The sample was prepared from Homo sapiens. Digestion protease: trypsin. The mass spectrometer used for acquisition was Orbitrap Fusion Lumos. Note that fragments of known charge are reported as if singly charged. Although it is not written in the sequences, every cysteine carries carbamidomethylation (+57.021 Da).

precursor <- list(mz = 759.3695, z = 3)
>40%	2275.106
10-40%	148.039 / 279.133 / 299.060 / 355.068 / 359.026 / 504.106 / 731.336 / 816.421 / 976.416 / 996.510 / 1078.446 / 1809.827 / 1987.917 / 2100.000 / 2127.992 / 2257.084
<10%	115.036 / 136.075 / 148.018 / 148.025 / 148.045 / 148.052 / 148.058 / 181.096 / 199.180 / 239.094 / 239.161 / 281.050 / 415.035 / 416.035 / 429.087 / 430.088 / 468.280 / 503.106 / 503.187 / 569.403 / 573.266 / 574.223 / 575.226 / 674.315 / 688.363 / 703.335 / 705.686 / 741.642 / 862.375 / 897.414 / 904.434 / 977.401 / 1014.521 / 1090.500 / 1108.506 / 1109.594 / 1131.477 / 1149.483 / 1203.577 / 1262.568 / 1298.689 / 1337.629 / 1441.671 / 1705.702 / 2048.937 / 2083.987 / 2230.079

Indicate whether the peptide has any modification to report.
Yes, it has a heavy SILAC label on R21.

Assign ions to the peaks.
573.266 [y4]; 674.315 [y5 +T]; 731.336 [y6 +G]; 862.375 [y7 +M]; 977.401 [y8 +D]; 1078.446 [y9 +T]; 1149.483 [y10 +A]; 1262.568 [y11 +L]; 468.280 [b5]; 688.363 [b7 +GY]; 816.421 [b8 +Q]; 1014.521 [b10 +PT]; 1131.477 [y10-H2O]; 2048.937 [y19-NH3]; 996.510 [b10-H2O]; 1109.594 [b11-H2O]; 136.075 [immonium Y]

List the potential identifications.
IPSAVGYQPTLATDMGTMQER[+10.0083]
Confidence: 99%

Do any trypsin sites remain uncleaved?
No missed cleavages.

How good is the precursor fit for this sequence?
The error is +0.6 ppm, given a calculated m/z of 759.3690.

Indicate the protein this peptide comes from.
ATP synthase F(1) complex subunit beta, mitochondrial (ATP5F1B, P06576), residues 325 to 345.